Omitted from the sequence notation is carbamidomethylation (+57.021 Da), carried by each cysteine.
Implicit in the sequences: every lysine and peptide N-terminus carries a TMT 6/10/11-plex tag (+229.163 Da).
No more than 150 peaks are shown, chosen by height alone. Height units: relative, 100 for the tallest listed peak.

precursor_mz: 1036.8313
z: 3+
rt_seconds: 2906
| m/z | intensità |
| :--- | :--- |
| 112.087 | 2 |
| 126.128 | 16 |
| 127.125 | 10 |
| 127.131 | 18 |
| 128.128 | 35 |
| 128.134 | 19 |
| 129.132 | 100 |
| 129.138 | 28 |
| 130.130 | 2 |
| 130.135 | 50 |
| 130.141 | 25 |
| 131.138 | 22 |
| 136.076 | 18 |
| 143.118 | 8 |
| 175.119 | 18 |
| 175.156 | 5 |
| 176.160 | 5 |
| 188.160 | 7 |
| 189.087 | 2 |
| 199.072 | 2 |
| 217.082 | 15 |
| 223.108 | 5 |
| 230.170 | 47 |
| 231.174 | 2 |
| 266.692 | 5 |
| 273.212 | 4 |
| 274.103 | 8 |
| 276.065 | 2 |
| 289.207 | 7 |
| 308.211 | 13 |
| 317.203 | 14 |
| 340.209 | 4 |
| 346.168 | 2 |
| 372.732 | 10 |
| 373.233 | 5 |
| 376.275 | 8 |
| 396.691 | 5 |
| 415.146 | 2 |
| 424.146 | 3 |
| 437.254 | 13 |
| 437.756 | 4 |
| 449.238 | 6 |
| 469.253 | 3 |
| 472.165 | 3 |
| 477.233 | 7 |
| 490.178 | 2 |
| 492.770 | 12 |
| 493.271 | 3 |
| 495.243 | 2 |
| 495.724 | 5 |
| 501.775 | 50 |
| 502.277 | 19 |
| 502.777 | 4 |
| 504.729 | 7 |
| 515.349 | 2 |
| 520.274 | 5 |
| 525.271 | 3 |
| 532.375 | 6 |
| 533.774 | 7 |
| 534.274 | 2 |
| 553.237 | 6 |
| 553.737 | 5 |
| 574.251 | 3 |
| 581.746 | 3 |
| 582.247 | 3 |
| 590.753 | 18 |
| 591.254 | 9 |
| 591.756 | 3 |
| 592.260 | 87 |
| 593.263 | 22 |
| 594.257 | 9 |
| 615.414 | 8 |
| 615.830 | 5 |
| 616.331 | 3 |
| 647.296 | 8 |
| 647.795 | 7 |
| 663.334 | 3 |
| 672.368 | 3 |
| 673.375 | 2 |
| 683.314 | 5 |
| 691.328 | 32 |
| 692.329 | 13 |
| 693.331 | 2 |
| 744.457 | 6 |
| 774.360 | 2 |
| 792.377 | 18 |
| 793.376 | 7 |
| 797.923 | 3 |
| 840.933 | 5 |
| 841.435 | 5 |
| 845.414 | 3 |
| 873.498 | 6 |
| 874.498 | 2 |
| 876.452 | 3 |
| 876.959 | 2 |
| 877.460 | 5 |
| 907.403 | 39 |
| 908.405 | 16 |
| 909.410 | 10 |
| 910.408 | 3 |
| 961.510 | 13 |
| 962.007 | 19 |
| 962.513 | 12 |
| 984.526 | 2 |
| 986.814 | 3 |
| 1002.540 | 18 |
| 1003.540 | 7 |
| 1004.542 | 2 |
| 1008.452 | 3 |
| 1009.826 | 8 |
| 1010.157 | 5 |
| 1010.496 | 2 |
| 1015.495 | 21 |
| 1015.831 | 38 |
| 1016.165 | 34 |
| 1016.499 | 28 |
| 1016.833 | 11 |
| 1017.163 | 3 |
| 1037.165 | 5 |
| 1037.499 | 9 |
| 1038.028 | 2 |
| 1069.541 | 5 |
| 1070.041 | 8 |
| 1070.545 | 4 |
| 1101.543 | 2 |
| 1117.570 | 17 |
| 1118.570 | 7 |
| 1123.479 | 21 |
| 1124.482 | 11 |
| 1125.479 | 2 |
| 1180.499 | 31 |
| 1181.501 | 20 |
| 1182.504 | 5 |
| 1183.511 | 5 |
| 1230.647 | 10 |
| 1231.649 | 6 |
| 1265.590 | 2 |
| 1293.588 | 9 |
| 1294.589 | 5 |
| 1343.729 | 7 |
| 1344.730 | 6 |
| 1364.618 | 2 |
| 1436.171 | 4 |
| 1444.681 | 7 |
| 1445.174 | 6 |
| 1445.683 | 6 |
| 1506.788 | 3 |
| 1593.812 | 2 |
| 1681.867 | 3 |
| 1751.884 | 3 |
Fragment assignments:
175.119  y1
532.375  y2
266.692  y2++
340.209  y3++
469.253  y5++
533.774  y6++
1101.543  y17++
317.203  b1
477.233  b2
592.260  b3
691.328  b4
792.377  b5
907.403  b6
1008.452  b7
1123.479  b8
1180.499  b9
1293.588  b10
1364.618  b11
515.349  y2-NH3
615.414  y3-CH4SO
308.211  y3-CH4SO++
744.457  y4-CH4SO
873.498  y5-CH4SO
437.254  y5-CH4SO++
1002.540  y6-CH4SO
501.775  y6-CH4SO++
1117.570  y7-CH4SO
1230.647  y8-CH4SO
1343.729  y9-CH4SO
1069.541  y17-CH4SO++
574.251  b3-H2O
774.360  b5-H2O
289.207  a1
449.238  a2
663.334  a4
1265.590  a10
1015.495  p-CH4SO+++
274.103  int TDG
112.087  imm. R-NH3
136.076  imm. Y
230.170  tag ion
126.128  tag reporter
127.125  tag reporter
127.131  tag reporter
128.128  tag reporter
128.134  tag reporter
129.132  tag reporter
129.138  tag reporter
130.130  tag reporter
130.135  tag reporter
130.141  tag reporter
131.138  tag reporter
231.174  tag ion isotope
437.756  y5-CH4SO++ isotope
502.277  y6-CH4SO++ isotope
502.777  y6-CH4SO++ 2nd isotope
534.274  y6++ isotope
593.263  b3 isotope
692.329  b4 isotope
693.331  b4 2nd isotope
793.376  b5 isotope
874.498  y5-CH4SO isotope
908.405  b6 isotope
909.410  b6 2nd isotope
910.408  b6 3rd isotope
1003.540  y6-CH4SO isotope
1004.542  y6-CH4SO 2nd isotope
1015.831  p-CH4SO+++ isotope
1016.165  p-CH4SO+++ 2nd isotope
1016.499  p-CH4SO+++ 3rd isotope
1070.041  y17-CH4SO++ isotope
1070.545  y17-CH4SO++ 2nd isotope
1118.570  y7-CH4SO isotope
1124.482  b8 isotope
1125.479  b8 2nd isotope
1181.501  b9 isotope
1182.504  b9 2nd isotope
1183.511  b9 3rd isotope
1231.649  y8-CH4SO isotope
1294.589  b10 isotope
1344.730  y9-CH4SO isotope
Top candidate: SCDVTDTDGIASSYLIDEEEM(+15.99)KR
Posterior probability: 99%
Alternatives: none in contention
Mods: oxidation on M21; Elemental formula: C123[13C]8H212N30[15N]2O50S2; Precursor mass error: +1.3 ppm; Explained intensity: 76%; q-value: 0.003; Organism: Mus musculus; Specificity: one end was not made by the enzyme; Order not fixed by the main ion series: S12-D17

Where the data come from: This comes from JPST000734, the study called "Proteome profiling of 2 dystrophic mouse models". Sample from Mus musculus. Recorded for this sample: strain: C57BL/6 background; material: tibialis anterior muscle; health: mixed: healthy and Duchenne muscular dystrophy models; multiplexed genotypes: wild type, mdx, mdx52 (3 mice each); fraction: IEF fraction 09. Digest: trypsin. Tandem mass spectra were obtained on Q Exactive by means of HCD fragmentation.